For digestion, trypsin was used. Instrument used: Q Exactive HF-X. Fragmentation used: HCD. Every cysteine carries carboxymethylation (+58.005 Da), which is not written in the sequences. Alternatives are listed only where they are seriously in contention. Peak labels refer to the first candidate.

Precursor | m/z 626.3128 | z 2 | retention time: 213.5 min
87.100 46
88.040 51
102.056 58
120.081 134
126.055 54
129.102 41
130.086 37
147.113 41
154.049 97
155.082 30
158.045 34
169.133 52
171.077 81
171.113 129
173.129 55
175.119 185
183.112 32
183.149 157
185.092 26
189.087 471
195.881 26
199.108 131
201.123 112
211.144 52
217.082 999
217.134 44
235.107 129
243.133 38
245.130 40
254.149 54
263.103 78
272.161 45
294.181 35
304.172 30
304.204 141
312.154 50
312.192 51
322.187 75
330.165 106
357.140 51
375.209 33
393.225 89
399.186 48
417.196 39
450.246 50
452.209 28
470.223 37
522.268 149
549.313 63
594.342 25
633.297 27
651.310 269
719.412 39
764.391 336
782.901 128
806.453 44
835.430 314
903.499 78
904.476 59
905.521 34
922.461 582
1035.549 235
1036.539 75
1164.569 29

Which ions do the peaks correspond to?
175.119 y1
322.187 y2
393.225 y3
522.268 y4
651.310 y5
764.391 y6
835.430 y7
922.461 y8
1035.549 y9
217.082 b2
330.165 b3
417.196 b4
633.297 y5-H2O
312.154 b3-H2O
399.186 b4-H2O
470.223 b5-H2O
189.087 a2
173.129 internal-LS-CO
183.112 internal-LS-H2O
201.123 internal-LS
243.133 internal-EL
254.149 internal-LSA-H2O
272.161 internal-LSA
102.056 imm(E)
120.081 imm(F)

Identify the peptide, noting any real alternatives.
SELSALEEAFR
Est. probability: 0.99
Close rivals: none close

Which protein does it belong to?
Tubulin polymerization promoting protein (TPPP, A0A8I3WH90, Callithrix jacchus), residues 107 to 117.

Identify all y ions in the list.
y1, y2, y3, y4, y5, y6, y7, y8 and y9.

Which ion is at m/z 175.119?
Identity of m/z 175.119: y1 - the last residue (R), charge 1+.

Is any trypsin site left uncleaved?
No.